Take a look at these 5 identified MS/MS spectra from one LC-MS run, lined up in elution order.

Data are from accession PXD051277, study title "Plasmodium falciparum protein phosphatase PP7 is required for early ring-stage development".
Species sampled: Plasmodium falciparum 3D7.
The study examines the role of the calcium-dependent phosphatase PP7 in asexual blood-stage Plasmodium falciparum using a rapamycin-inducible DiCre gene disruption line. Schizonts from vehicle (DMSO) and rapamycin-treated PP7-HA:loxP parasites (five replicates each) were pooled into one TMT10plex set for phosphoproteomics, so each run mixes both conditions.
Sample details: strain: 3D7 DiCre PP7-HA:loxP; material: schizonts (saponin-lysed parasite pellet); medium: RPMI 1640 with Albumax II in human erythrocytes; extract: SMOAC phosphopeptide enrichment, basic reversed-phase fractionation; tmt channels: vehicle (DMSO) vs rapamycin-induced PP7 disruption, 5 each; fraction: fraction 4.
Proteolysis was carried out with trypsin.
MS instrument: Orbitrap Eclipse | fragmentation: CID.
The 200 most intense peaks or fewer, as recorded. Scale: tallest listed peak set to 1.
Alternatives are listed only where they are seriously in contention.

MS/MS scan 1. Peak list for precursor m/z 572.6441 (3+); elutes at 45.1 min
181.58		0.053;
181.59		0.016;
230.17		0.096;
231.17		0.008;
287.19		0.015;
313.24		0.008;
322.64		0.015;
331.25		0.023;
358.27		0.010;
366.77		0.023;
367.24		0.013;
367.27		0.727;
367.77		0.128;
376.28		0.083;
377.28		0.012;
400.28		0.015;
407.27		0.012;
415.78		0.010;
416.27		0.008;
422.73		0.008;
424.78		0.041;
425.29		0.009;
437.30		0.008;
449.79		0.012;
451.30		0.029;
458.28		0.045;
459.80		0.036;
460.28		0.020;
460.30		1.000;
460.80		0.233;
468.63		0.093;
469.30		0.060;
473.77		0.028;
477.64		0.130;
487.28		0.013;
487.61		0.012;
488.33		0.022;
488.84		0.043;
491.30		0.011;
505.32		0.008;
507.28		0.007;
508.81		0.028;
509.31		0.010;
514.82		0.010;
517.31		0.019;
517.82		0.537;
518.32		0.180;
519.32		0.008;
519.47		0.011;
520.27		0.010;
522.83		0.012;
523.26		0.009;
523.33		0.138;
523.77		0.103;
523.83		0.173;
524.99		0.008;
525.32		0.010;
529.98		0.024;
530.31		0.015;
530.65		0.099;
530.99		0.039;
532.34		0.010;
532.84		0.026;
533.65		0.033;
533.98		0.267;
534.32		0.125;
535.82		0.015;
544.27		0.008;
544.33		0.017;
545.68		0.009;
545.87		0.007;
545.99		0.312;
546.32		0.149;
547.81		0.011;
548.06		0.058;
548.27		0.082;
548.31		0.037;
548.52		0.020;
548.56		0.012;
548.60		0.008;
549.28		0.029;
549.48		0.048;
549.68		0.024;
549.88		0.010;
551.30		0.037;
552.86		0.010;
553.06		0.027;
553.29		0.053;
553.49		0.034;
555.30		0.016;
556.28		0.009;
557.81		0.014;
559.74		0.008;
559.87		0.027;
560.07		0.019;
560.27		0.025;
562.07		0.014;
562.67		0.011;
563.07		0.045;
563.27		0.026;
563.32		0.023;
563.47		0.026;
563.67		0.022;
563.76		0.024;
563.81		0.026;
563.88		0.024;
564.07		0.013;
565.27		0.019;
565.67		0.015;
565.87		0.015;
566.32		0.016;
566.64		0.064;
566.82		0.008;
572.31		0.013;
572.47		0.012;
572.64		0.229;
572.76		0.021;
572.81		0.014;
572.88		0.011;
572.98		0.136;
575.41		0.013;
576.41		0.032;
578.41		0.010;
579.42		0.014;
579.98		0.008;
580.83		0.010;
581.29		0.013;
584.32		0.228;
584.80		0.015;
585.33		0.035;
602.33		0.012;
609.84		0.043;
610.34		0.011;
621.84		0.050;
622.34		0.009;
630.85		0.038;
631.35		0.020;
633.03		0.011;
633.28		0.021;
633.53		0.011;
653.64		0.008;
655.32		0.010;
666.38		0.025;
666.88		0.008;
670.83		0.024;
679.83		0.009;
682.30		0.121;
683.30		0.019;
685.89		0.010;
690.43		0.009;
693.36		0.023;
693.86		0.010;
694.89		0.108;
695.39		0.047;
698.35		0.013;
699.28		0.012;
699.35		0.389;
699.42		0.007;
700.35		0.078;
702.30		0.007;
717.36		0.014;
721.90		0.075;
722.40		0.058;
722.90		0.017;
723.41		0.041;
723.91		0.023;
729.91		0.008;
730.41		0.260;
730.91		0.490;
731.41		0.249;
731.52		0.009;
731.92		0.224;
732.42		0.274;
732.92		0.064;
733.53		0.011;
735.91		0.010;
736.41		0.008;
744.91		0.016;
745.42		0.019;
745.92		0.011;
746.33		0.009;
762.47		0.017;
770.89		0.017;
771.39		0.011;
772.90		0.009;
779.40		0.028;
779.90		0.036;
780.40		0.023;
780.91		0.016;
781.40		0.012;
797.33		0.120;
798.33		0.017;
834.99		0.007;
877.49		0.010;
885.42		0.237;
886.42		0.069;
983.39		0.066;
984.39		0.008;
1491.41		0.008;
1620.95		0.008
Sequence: (tmt)-GIS(ph)DDADK(tmt)K(tmt)
Conf.: firm
Other candidates: none
Modified residues: a TMT 6/10/11-plex tag on the N-terminus, phosphorylation on S3, a TMT 6/10/11-plex tag on K8 and a TMT 6/10/11-plex tag on K9
Elemental formula: C62[13C]12H126N14[15N]3O26P
Calculated monoisotopic mass: 1714.9111 Da
Error: -0.4 ppm
Cleavages seen: 7 of 8
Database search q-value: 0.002
Taxon: Plasmodium falciparum
Fragment annotation: 376.28 y1; 733.53 y2; 367.27 y2^2; 424.78 y3^2; 460.30 y4^2; 517.82 y5^2; 287.19 b1; 400.28 b2; 682.30 b4; 797.33 b5; 983.39 b7; 670.83 b8^2; 358.27 y1-H2O; 415.78 y3-H2O^2; 416.27 y3-NH3^2; 451.30 y4-H2O^2; 508.81 y5-H2O^2; 566.32 y6-H2O^2; 609.84 y7-H3PO4^2; 666.38 y8-H3PO4^2; 469.30 b3-H3PO4; 584.32 b4-H3PO4; 699.35 b5-H3PO4; 885.42 b7-H3PO4; 621.84 b8-H3PO4^2; 566.64 p-H2O^3; 572.64 p^3; 544.33 internal-ADK(tmt); 230.17 tag ion; 231.17 tag ion iso1; 367.77 y2^2 iso1; 377.28 y1 iso1; 425.29 y3^2 iso1; 460.80 y4^2 iso1; 509.31 y5-H2O^2 iso1; 518.32 y5^2 iso1; 566.82 y6-H2O^2 iso1; 585.33 b4-H3PO4 iso1; 610.34 y7-H3PO4^2 iso1; 622.34 b8-H3PO4^2 iso1; 666.88 y8-H3PO4^2 iso1; 683.30 b4 iso1; 700.35 b5-H3PO4 iso1; 798.33 b5 iso1; 886.42 b7-H3PO4 iso1; 984.39 b7 iso1

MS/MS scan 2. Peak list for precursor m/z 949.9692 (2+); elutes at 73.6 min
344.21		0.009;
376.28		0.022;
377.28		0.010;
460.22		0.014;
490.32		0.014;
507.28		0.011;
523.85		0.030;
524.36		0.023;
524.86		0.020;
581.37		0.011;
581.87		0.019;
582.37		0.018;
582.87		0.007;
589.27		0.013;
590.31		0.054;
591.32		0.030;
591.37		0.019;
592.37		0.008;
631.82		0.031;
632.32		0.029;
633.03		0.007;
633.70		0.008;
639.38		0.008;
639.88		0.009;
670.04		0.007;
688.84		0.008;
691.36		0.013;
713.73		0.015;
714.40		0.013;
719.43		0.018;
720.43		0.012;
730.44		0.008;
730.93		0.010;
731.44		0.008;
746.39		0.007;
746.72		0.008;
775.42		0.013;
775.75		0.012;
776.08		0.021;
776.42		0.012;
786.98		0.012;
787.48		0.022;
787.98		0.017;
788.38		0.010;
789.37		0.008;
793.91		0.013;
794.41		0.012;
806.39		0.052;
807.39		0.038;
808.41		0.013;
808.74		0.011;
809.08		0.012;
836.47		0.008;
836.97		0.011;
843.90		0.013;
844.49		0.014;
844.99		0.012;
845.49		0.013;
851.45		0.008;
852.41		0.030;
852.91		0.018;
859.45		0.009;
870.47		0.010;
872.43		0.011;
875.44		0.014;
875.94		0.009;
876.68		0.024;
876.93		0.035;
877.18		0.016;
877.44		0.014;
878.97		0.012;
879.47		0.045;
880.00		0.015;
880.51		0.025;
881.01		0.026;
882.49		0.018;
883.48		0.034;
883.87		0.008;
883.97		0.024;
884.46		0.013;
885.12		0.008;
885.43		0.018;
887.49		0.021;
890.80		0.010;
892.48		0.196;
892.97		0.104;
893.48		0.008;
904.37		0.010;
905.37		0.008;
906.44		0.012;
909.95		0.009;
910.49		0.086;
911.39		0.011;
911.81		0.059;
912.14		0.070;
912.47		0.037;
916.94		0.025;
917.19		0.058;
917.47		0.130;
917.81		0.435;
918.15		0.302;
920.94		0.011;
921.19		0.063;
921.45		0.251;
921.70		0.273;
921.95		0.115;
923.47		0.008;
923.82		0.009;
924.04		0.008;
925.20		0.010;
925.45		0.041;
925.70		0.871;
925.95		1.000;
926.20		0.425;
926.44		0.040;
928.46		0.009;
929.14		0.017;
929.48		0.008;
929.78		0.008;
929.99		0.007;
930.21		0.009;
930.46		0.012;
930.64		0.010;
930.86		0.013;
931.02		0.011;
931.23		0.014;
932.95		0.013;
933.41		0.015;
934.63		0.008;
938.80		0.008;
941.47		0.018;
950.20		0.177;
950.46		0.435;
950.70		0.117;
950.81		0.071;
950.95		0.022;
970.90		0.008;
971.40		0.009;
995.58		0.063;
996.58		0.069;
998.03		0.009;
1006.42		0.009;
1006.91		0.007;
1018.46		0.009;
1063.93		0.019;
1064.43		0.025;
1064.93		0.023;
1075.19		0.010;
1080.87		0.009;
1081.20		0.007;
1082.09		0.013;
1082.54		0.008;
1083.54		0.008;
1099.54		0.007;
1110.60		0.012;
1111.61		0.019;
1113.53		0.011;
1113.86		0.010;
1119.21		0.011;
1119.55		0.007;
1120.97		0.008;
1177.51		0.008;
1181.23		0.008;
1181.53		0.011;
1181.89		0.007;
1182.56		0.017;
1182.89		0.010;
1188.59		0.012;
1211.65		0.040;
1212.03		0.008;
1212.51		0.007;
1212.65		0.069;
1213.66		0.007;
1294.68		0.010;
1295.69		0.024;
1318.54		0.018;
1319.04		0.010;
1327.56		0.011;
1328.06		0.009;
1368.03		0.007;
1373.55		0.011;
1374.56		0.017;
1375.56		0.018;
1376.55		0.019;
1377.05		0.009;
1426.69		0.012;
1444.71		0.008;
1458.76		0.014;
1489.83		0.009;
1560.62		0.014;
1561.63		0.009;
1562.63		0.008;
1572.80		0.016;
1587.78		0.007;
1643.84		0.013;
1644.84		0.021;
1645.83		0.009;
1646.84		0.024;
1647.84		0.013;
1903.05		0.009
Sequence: (tmt)-NYT(ph)TDLYQTNK(tmt)
Conf.: good
Other candidates: none
Modified residues: a TMT 6/10/11-plex tag on the N-terminus, phosphorylation on T3 and a TMT 6/10/11-plex tag on K11
Elemental formula: C75[13C]8H130N17[15N]2O29P
Calculated monoisotopic mass: 1897.9229 Da
Error: +0.5 ppm
Cleavages seen: 10 of 10
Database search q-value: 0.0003
Taxon: Plasmodium falciparum
Fragment annotation: 376.28 y1; 490.32 y2; 591.37 y3; 719.43 y4; 882.49 y5; 995.58 y6; 1110.60 y7; 1211.65 y8; 344.21 b1; 507.28 b2; 904.37 b5; 1294.68 y9-H3PO4; 590.31 b3-H3PO4; 691.36 b4-H3PO4; 806.39 b5-H3PO4; 1082.54 b7-H3PO4; 377.28 y1 iso1; 591.32 b3-H3PO4 iso1; 592.37 y3 iso1; 720.43 y4 iso1; 807.39 b5-H3PO4 iso1; 905.37 b5 iso1; 996.58 y6 iso1; 1083.54 b7-H3PO4 iso1

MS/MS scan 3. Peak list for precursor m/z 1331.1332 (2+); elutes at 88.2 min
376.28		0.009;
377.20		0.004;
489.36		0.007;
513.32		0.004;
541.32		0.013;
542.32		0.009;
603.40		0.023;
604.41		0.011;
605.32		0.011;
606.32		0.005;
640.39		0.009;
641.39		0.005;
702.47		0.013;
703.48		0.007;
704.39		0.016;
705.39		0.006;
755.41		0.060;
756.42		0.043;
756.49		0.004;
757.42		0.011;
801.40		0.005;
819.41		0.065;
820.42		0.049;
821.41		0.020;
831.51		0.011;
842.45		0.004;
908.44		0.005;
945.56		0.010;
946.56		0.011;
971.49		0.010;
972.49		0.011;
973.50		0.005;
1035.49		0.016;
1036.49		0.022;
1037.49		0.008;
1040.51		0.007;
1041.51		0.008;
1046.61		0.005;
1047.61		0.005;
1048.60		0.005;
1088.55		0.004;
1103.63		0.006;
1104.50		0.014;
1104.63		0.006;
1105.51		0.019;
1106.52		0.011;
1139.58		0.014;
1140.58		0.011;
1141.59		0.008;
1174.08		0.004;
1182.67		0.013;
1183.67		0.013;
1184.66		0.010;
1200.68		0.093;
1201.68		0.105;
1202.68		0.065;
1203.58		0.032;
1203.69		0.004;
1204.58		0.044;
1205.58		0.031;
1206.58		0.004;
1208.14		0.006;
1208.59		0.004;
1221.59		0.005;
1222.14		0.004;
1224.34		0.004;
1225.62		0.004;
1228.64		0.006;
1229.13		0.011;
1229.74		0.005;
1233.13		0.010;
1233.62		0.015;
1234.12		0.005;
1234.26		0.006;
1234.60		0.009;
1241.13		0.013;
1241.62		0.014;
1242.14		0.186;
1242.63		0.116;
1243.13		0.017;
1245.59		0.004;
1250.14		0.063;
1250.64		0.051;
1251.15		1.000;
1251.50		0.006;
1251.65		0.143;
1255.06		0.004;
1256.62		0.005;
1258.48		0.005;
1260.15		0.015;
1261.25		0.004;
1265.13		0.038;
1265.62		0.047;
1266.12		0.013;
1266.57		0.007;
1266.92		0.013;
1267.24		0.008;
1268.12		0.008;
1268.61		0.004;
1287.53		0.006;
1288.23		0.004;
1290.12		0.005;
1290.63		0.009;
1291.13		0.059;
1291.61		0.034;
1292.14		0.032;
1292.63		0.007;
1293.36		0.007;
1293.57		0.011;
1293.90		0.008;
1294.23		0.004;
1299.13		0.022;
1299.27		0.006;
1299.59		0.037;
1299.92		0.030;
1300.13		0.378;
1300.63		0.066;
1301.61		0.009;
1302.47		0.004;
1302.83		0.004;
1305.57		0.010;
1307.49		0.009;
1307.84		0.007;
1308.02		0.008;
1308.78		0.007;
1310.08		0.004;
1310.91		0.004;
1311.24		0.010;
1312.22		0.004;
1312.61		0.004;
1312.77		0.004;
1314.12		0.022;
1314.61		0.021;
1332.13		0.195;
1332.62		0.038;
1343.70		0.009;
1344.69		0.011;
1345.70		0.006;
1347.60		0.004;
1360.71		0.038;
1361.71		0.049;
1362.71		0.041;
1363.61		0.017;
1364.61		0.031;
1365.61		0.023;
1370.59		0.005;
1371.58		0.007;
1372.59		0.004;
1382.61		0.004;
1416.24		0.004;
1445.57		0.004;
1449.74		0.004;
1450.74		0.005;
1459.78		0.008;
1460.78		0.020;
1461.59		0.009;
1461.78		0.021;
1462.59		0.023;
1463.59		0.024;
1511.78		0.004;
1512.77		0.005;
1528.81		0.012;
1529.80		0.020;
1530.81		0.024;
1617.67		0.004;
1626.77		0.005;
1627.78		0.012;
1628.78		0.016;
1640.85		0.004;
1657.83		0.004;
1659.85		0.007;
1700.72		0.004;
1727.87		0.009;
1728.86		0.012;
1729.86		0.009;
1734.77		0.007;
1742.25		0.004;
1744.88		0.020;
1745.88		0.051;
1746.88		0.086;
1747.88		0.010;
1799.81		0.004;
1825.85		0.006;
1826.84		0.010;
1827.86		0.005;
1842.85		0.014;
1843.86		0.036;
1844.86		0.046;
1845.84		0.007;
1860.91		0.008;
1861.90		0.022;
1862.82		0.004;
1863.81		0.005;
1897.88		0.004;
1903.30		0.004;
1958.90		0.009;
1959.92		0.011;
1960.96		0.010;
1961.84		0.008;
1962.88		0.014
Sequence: (tmt)-M(ox)VEVDSES(ph)VC(cam)PGTNEVNLK(tmt)
Conf.: good
Other candidates: none
Modified residues: a TMT 6/10/11-plex tag on the N-terminus, oxidation on M1, phosphorylation on S8, carbamidomethylation on C10 and a TMT 6/10/11-plex tag on K19
Elemental formula: C102[13C]8H184N25[15N]2O42PS2
Calculated monoisotopic mass: 2660.2480 Da
Error: +1.4 ppm
Cleavages seen: 16 of 18
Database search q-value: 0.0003
Taxon: Plasmodium falciparum
Fragment annotation: 376.28 y1; 489.36 y2; 603.40 y3; 702.47 y4; 831.51 y5; 945.56 y6; 1046.61 y7; 1103.63 y8; 1200.68 y9; 1360.71 y10; 1459.78 y11; 1626.77 y12; 1842.85 y14; 377.20 b1; 605.32 b3; 704.39 b4; 819.41 b5; 1035.49 b7; 1461.59 b10; 1182.67 y9-H2O; 1528.81 y12-H3PO4; 1657.83 y13-H3PO4; 1744.88 y14-H3PO4; 541.32 b3-CH4SO; 640.39 b4-CH4SO; 755.41 b5-CH4SO; 801.40 b5-H2O; 842.45 b6-CH4SO; 971.49 b7-CH4SO; 1104.50 b8-H3PO4; 1203.58 b9-H3PO4; 1363.61 b10-H3PO4; 1299.13 p-CH4SO^2; 542.32 b3-CH4SO iso1; 604.41 y3 iso1; 606.32 b3 iso1; 641.39 b4-CH4SO iso1; 703.48 y4 iso1; 705.39 b4 iso1; 756.42 b5-CH4SO iso1; 757.42 b5-CH4SO iso2; 820.42 b5 iso1; 821.41 b5 iso2; 946.56 y6 iso1; 972.49 b7-CH4SO iso1; 973.50 b7-CH4SO iso2; 1047.61 y7 iso1; 1104.63 y8 iso1; 1105.51 b8-H3PO4 iso1; 1106.52 b8-H3PO4 iso2; 1183.67 y9-H2O iso1; 1201.68 y9 iso1; 1202.68 y9 iso2; 1203.69 y9 iso3; 1204.58 b9-H3PO4 iso1; 1205.58 b9-H3PO4 iso2; 1206.58 b9-H3PO4 iso3; 1361.71 y10 iso1; 1362.71 y10 iso2; 1529.80 y12-H3PO4 iso1; 1530.81 y12-H3PO4 iso2

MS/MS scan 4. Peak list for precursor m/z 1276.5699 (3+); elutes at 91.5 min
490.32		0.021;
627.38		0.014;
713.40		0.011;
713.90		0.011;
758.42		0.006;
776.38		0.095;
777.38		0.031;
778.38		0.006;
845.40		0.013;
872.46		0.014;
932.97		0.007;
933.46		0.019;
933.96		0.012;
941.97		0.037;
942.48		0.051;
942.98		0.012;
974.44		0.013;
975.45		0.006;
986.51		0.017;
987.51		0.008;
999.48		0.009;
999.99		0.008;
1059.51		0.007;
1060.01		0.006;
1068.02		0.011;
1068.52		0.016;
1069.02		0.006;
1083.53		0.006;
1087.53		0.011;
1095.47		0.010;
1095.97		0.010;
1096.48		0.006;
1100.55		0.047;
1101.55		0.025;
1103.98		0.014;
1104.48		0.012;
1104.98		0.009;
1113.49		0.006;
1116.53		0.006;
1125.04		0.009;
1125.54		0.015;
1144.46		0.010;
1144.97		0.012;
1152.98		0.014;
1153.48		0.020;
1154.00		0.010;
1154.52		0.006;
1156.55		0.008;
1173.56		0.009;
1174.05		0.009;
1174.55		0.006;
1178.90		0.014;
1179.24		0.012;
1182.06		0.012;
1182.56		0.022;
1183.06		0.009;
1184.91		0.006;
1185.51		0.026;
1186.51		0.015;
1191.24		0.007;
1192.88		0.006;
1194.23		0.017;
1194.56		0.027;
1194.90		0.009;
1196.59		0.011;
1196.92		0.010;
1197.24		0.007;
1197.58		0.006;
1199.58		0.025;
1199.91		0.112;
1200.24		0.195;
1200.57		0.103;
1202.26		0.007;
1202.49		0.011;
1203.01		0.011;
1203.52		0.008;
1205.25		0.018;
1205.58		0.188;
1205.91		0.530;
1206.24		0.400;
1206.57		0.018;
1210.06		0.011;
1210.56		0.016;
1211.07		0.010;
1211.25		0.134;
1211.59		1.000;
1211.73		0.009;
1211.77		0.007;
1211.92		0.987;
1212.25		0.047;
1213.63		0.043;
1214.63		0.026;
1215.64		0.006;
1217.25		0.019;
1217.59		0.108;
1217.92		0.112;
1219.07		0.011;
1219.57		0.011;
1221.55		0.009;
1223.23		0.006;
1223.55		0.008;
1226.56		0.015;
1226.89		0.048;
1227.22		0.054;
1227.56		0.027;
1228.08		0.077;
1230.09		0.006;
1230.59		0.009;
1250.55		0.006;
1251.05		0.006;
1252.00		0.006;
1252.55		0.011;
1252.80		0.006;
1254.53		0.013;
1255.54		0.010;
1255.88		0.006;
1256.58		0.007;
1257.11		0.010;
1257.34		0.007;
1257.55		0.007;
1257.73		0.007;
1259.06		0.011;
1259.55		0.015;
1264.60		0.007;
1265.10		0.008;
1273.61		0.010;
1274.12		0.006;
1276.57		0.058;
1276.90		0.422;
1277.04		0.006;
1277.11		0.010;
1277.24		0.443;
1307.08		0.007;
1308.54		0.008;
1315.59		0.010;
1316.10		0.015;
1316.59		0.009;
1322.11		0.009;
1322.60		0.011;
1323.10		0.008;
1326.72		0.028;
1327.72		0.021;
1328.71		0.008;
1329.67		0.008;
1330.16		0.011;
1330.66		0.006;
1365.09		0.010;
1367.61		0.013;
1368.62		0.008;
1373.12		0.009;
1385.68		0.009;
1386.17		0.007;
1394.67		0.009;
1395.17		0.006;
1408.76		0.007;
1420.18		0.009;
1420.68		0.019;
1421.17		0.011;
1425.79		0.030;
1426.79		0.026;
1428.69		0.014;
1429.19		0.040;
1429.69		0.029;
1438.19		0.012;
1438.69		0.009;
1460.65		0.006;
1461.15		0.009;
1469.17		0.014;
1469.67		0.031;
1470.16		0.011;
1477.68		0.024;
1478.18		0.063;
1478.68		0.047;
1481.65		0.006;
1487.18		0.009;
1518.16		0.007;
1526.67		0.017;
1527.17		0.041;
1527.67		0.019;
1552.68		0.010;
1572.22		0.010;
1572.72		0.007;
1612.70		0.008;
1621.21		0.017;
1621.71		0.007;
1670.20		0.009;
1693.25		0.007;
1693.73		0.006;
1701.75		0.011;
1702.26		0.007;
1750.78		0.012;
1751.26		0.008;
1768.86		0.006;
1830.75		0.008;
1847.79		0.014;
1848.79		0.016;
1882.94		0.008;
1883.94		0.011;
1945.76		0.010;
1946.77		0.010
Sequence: (tmt)-VSMNDS(ph)ELS(ph)LNNHDNNNDVIINNNMHGGK(tmt)
Conf.: firm
Other candidates: none
Modified residues: a TMT 6/10/11-plex tag on the N-terminus, phosphorylation on S6, phosphorylation on S9 and a TMT 6/10/11-plex tag on K29
Elemental formula: C144[13C]8H247N45[15N]2O60P2S2
Calculated monoisotopic mass: 3826.6847 Da
Error: +0.8 ppm
Cleavages seen: 16 of 28
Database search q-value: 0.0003
Taxon: Plasmodium falciparum
Fragment annotation: 490.32 y3; 627.38 y4; 758.42 y5; 872.46 y6; 986.51 y7; 1100.55 y8; 1213.63 y9; 1326.72 y10; 1425.79 y11; 713.40 y11^2; 1882.94 y15; 941.97 y15^2; 999.48 y16^2; 1068.02 y17^2; 1125.04 y18^2; 1182.06 y19^2; 1322.11 y21^2; 1526.67 y24^2; 776.38 b5; 1185.51 b8; 1945.76 b14; 1083.53 y8-NH3; 1196.59 y9-NH3; 1408.76 y11-NH3; 932.97 y15-H2O^2; 933.46 y15-NH3^2; 1059.51 y17-NH3^2; 1116.53 y18-NH3^2; 1173.56 y19-NH3^2; 1230.09 y20-NH3^2; 1477.68 y24-H3PO4^2; 1518.16 y24-NH3^2; 845.40 b6-H3PO4; 974.44 b7-H3PO4; 1087.53 b8-H3PO4; 1254.53 b9-H3PO4; 1367.61 b10-H3PO4; 1481.65 b11-H3PO4; 1847.79 b14-H3PO4; 1152.98 b18-H3PO4^2; 1259.06 b20-H3PO4^2; 1315.59 b21-H3PO4^2; 1276.57 p^3; 713.90 y11^2 iso1; 777.38 b5 iso1; 778.38 b5 iso2; 933.96 y15-NH3^2 iso1; 942.48 y15^2 iso1; 942.98 y15^2 iso2; 975.45 b7-H3PO4 iso1; 987.51 y7 iso1; 999.99 y16^2 iso1; 1060.01 y17-NH3^2 iso1; 1068.52 y17^2 iso1; 1069.02 y17^2 iso2; 1101.55 y8 iso1; 1125.54 y18^2 iso1; 1153.48 b18-H3PO4^2 iso1; 1174.05 y19-NH3^2 iso1; 1174.55 y19-NH3^2 iso2; 1182.56 y19^2 iso1; 1183.06 y19^2 iso2; 1186.51 b8 iso1; 1214.63 y9 iso1; 1215.64 y9 iso2; 1230.59 y20-NH3^2 iso1; 1255.54 b9-H3PO4 iso1; 1259.55 b20-H3PO4^2 iso1; 1316.10 b21-H3PO4^2 iso1; 1316.59 b21-H3PO4^2 iso2; 1327.72 y10 iso1; 1328.71 y10 iso2; 1368.62 b10-H3PO4 iso1; 1426.79 y11 iso1; 1478.18 y24-H3PO4^2 iso1; 1478.68 y24-H3PO4^2 iso2; 1527.17 y24^2 iso1; 1527.67 y24^2 iso2; 1848.79 b14-H3PO4 iso1; 1883.94 y15 iso1; 1946.77 b14 iso1

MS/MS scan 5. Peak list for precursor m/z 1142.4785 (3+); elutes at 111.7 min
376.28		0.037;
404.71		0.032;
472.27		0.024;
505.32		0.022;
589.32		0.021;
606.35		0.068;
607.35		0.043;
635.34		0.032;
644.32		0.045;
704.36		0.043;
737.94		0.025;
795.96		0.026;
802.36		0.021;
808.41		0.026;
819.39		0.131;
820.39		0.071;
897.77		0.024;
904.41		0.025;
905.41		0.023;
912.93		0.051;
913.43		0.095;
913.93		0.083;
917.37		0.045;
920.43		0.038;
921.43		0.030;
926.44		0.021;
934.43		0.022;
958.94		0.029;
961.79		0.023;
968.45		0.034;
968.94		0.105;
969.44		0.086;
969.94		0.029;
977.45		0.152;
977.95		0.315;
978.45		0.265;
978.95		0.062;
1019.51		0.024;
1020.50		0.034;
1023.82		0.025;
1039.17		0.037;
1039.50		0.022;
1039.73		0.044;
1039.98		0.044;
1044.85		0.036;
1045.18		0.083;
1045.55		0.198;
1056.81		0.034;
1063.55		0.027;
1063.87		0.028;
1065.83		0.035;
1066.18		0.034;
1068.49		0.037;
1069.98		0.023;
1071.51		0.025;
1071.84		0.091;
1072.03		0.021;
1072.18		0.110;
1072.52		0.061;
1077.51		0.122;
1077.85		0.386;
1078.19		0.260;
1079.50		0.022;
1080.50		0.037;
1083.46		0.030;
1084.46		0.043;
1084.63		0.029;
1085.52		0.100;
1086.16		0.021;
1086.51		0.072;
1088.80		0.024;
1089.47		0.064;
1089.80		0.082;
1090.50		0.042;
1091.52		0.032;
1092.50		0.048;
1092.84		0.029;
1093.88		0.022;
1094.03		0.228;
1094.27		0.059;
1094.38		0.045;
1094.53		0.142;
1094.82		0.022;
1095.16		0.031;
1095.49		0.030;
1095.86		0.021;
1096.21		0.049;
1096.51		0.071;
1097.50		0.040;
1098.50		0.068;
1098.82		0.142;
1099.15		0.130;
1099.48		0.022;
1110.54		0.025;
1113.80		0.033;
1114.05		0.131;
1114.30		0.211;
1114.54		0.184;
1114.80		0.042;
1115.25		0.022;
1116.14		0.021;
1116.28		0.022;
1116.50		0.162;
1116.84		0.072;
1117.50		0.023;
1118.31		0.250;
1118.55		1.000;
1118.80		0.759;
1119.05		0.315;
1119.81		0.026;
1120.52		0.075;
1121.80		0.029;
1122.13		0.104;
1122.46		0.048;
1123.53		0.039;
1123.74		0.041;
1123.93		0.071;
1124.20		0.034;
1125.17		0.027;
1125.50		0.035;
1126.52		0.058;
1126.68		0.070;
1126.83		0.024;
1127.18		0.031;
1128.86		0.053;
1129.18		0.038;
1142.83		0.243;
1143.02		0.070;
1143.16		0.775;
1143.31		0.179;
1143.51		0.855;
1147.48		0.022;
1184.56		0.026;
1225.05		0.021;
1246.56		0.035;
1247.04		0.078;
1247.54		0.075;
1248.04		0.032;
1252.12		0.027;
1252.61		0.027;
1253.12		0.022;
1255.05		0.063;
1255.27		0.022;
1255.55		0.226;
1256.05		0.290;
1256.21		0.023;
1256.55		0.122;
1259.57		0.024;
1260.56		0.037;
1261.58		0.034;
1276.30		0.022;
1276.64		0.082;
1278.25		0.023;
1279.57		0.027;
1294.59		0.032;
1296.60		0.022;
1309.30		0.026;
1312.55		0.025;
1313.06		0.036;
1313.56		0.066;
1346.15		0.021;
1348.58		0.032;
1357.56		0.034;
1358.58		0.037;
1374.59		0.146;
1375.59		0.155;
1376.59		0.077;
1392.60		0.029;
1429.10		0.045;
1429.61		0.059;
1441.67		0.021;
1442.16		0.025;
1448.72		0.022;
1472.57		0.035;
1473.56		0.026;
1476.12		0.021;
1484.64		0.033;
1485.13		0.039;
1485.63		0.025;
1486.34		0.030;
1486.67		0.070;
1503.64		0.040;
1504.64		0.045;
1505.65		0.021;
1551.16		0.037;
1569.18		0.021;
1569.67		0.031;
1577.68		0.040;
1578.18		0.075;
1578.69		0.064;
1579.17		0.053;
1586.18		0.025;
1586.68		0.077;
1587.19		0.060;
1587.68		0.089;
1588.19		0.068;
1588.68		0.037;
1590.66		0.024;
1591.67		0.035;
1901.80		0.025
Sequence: (tmt)-NQYS(ph)DNYYDESYFNNYVESDFQRR
Conf.: good
Other candidates: none
Modified residues: a TMT 6/10/11-plex tag on the N-terminus and phosphorylation on S4
Elemental formula: C145[13C]4H203N37[15N]O54P
Calculated monoisotopic mass: 3424.4149 Da
Error: -0.4 ppm
Cleavages seen: 9 of 23
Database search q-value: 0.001
Taxon: Plasmodium falciparum
Fragment annotation: 606.35 y4; 808.41 y6; 404.71 y6^2; 912.93 y14^2; 977.45 y15^2; 1116.50 y17^2; 1255.05 y19^2; 1312.55 y20^2; 472.27 b2; 635.34 b3; 917.37 b5; 1472.57 b9; 589.32 y4-NH3; 920.43 y7-NH3; 1019.51 y8-NH3; 1296.60 y10-NH3; 904.41 y14-NH3^2; 968.45 y15-H2O^2; 968.94 y15-NH3^2; 704.36 b4-H3PO4; 819.39 b5-H3PO4; 1096.51 b7-H3PO4; 1259.57 b8-H3PO4; 1374.59 b9-H3PO4; 1503.64 b10-H3PO4; 1590.66 b11-H3PO4; 607.35 y4 iso1; 820.39 b5-H3PO4 iso1; 913.43 y14^2 iso1; 913.93 y14^2 iso2; 921.43 y7-NH3 iso1; 969.44 y15-NH3^2 iso1; 969.94 y15-NH3^2 iso2; 977.95 y15^2 iso1; 978.45 y15^2 iso2; 978.95 y15^2 iso3; 1313.06 y20^2 iso1; 1313.56 y20^2 iso2; 1375.59 b9-H3PO4 iso1; 1376.59 b9-H3PO4 iso2; 1504.64 b10-H3PO4 iso1; 1505.65 b10-H3PO4 iso2; 1591.67 b11-H3PO4 iso1